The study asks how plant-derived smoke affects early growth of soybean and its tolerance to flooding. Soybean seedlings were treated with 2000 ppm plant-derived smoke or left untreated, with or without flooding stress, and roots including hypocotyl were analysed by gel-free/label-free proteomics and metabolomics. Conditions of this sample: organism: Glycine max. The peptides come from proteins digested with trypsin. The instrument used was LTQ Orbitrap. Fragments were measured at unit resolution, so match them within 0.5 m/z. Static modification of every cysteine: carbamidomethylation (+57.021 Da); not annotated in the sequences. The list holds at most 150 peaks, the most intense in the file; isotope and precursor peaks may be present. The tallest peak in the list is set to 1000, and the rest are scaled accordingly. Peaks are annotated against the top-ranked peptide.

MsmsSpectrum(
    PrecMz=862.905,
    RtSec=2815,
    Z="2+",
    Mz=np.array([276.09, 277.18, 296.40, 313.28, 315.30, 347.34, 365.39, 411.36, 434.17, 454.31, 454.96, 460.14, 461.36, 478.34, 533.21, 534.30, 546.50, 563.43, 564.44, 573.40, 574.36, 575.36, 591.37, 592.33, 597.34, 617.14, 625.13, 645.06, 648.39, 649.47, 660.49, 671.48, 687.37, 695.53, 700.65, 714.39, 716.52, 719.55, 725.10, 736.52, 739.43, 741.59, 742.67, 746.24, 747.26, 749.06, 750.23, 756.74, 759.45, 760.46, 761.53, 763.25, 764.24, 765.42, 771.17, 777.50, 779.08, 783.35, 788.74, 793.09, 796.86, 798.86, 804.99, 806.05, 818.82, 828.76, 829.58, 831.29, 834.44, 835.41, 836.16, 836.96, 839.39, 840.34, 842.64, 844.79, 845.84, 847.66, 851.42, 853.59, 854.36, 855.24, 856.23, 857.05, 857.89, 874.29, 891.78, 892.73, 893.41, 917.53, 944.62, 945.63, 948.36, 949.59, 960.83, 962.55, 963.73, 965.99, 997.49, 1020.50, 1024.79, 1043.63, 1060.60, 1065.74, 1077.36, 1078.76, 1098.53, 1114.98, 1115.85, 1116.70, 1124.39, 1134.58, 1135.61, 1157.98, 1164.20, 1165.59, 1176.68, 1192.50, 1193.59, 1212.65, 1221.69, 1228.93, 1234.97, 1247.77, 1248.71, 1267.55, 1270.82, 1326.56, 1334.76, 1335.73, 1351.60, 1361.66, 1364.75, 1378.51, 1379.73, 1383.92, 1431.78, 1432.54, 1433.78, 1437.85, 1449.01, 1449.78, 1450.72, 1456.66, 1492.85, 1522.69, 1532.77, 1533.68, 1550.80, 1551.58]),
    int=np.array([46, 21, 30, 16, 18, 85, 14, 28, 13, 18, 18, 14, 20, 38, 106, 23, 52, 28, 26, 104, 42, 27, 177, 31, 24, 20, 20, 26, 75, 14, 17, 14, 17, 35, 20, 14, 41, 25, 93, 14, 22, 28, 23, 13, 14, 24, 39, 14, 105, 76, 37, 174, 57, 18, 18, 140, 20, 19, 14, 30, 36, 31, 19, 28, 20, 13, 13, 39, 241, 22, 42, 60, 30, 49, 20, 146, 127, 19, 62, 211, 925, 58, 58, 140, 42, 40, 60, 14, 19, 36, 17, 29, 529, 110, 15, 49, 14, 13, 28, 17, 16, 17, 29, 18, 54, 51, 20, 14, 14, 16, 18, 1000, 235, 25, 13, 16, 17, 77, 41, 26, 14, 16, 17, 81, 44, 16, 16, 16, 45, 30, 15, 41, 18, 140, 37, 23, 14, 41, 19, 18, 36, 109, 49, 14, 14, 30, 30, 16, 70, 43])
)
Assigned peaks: 276.09 y2, 347.34 y3, 533.21 y4, 648.39 y5, 763.25 y6, 834.44 y7, 948.36 y8, 1134.58 y9, 1247.77 y10, 1334.76 y11, 725.10 y12++, 478.34 b4, 591.37 b5, 777.50 b6, 962.55 b8, 1192.50 b10, 1378.51 b11, 1449.78 b12, 1550.80 b13, 461.36 b4-NH3, 573.40 b5-H2O, 759.45 b6-H2O, 945.63 b8-NH3, 1060.60 b9-NH3, 1361.66 b11-NH3, 1532.77 b13-H2O, 563.43 a5, 854.36 parent-H2O++, 534.30 y4 iso1, 592.33 b5 iso1, 649.47 y5 iso1, 764.24 y6 iso1, 835.41 y7 iso1, 963.73 b8 iso1, 1135.61 y9 iso1, 1193.59 b10 iso1, 1248.71 y10 iso1, 1335.73 y11 iso1, 1450.72 b12 iso1
Interpretation: IYNSLWNADDWATR
Match probability: 99%
Theoretical neutral mass: 1723.7954 Da
Share of listed intensity explained: 60%
Bonds covered: 12 of 13
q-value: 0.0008
Neutral mass: 1723.795 Da